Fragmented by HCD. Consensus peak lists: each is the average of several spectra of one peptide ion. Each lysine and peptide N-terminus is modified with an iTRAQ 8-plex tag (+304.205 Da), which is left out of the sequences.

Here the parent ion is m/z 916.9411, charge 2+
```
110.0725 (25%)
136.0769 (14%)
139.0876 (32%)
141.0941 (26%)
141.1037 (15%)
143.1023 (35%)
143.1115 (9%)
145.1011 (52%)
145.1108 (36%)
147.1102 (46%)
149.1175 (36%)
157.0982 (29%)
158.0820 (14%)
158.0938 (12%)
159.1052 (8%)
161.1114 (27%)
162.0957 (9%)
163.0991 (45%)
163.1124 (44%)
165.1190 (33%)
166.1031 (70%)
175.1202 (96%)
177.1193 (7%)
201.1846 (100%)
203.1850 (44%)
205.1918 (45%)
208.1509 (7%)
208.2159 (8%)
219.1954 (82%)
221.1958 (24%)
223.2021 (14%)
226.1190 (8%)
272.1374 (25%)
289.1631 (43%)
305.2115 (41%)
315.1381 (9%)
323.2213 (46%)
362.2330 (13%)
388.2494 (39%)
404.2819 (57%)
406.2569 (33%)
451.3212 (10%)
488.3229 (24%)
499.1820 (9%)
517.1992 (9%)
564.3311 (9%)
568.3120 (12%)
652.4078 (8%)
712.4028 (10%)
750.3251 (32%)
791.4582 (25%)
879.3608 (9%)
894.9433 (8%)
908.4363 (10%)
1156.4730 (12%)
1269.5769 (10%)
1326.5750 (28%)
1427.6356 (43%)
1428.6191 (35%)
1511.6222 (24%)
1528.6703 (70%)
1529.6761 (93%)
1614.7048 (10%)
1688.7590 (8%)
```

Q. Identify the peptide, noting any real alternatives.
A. TTGLNYENMSENR
Est. probability: 99%

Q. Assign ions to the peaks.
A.
m/z 136.0769: imm Y
m/z 158.0938: y1-NH3+
m/z 175.1202: y1+
m/z 272.1374: y2-NH3+
m/z 289.1631: y2+
m/z 305.2115: intact tag
m/z 406.2569: b1+
m/z 564.3311: b3+
m/z 750.3251: y6+
m/z 791.4582: b5+
m/z 879.3608: y7+
m/z 908.4363: precursor-NH3++
m/z 1156.4730: y9+
m/z 1269.5769: y10+
m/z 1326.5750: y11+
m/z 1427.6356: y12+
m/z 1428.6191: y12+ M+1